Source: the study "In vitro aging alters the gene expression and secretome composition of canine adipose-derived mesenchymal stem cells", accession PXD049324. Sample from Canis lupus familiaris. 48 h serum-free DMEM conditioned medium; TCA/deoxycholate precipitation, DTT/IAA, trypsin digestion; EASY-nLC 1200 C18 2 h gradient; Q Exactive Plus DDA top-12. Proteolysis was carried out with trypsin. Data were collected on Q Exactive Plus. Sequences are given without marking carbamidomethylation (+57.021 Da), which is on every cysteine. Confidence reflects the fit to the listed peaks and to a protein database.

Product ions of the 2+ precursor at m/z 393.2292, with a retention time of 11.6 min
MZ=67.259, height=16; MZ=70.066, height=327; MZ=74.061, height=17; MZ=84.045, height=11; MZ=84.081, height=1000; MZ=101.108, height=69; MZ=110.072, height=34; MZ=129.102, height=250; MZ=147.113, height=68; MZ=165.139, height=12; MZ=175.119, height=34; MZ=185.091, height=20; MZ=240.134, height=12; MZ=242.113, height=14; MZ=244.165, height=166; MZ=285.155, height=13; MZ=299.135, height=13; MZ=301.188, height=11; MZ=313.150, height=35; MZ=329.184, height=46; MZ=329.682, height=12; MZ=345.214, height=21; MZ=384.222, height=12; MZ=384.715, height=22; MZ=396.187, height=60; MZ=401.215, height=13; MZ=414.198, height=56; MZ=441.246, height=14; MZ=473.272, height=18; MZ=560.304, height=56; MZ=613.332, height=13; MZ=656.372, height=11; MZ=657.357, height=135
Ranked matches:
  KPSGATPK	99%
Mods: none; Molecular formula: C34H60N10O11; Share of listed intensity explained: 89%; Bond coverage: 6 of 7; Species: Canis lupus; Neutral mass: 784.444 Da
Matched peaks:
m/z 84.081: imm(K-NH3)
m/z 70.066: imm(P)
m/z 129.102: y1-H2O
m/z 244.165: y2
m/z 657.357: y7
m/z 101.108: a1
m/z 147.113: y1
m/z 560.304: y6
m/z 414.198: internal PSGAT
m/z 329.184: y7 2+
m/z 313.150: internal PSGA
m/z 384.715: precursor-NH3 2+
m/z 345.214: y3
m/z 473.272: y5
m/z 74.061: imm(T)
m/z 242.113: internal PSG
m/z 441.246: b5
m/z 384.222: precursor-H2O 2+